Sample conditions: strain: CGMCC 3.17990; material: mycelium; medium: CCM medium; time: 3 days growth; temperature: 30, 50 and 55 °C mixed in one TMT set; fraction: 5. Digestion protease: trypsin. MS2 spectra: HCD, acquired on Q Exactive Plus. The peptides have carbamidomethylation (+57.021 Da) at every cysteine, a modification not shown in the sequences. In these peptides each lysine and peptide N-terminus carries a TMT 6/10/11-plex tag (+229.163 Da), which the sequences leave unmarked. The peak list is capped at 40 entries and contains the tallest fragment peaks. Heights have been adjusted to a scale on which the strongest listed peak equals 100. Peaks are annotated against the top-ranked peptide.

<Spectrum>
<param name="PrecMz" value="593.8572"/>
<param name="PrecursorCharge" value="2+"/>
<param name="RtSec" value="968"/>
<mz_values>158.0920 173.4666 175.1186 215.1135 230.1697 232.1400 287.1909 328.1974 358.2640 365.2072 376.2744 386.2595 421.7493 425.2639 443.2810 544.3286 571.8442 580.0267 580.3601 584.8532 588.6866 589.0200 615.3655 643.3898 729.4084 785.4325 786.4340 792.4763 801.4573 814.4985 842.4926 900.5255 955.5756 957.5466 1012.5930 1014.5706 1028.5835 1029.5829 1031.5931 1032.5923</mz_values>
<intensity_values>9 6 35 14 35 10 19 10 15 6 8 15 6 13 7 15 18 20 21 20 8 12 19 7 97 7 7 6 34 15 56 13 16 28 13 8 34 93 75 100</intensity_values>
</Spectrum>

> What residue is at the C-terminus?
Arginine [R].

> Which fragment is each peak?
y1 at 175.1186, y2 at 232.1400, y6 at 643.3898, y8 at 801.4573, y9 at 900.5255, b1 at 287.1909, b2 at 386.2595, b3 at 443.2810, b4 at 544.3286, b5 at 615.3655, b6 at 729.4084, b7 at 842.4926, b8 at 955.5756, b9 at 1012.5930, y1-NH3 at 158.0920, y2-NH3 at 215.1135, y3-NH3 at 328.1974, a2 at 358.2640, a7 at 814.4985, precursor-H2O^2 at 584.8532, whole tag at 230.1697

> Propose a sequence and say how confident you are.
GVGTANIIGR, firm, 99%

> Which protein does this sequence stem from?
DNA damage-inducible protein 1 (CTHT_0029630, G0S8E8, Chaetomium thermophilum), residues 346 to 355.

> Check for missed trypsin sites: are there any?
No missed cleavages.

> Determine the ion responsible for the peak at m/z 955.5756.
The m/z 955.5756 peak is b8, meaning the first 8 residues (GVGTANII), charge 1+.

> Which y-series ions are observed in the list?
y1, y2, y6, y8 and y9.